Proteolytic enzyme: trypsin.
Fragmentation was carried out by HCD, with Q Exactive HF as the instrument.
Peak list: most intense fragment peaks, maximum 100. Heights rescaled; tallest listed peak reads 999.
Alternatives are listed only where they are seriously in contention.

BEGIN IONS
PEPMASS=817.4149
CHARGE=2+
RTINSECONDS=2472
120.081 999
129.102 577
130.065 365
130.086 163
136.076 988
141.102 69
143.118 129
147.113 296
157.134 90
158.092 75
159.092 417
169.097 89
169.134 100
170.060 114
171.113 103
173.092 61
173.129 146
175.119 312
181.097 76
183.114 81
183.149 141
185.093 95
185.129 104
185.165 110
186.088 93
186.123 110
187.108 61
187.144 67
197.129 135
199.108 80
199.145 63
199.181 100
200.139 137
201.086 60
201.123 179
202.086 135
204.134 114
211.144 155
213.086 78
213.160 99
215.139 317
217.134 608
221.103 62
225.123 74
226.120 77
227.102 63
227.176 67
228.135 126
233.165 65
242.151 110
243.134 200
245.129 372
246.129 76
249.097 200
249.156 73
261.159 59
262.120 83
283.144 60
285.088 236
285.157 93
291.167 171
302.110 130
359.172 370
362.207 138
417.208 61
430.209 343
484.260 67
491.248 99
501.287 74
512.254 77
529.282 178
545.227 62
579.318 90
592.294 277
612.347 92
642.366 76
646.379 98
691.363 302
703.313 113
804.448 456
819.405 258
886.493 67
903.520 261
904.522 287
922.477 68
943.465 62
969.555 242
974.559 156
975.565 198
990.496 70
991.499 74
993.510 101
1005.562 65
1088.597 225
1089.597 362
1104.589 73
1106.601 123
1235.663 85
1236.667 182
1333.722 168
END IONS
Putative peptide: WDPFNAVIVTEASGK [99%]
Calculated monoisotopic mass: 1632.8148 Da | Error: +0.3 ppm | Neutral mass: 1632.815 Da | Order not shown by the fragments: W1-D2
What each peak is:
m/z 120.081: imm F
m/z 129.102: y1-H2O
m/z 130.086: y1-NH3
m/z 147.113: y1
m/z 159.092: imm W
m/z 186.123: y2-H2O
m/z 187.108: y2-NH3
m/z 204.134: y2
m/z 285.157: internal NAV
m/z 291.167: y3
m/z 302.110: b2
m/z 359.172: internal PFN
m/z 362.207: y4
m/z 430.209: internal PFNA
m/z 491.248: y5
m/z 592.294: y6
m/z 642.366: internal PFNAVI
m/z 691.363: y7
m/z 804.448: y8
m/z 886.493: y9-NH3
m/z 903.520: y9
m/z 904.522: y9 isotope
m/z 943.465: b8
m/z 974.559: y10
m/z 1088.597: y11
m/z 1235.663: y12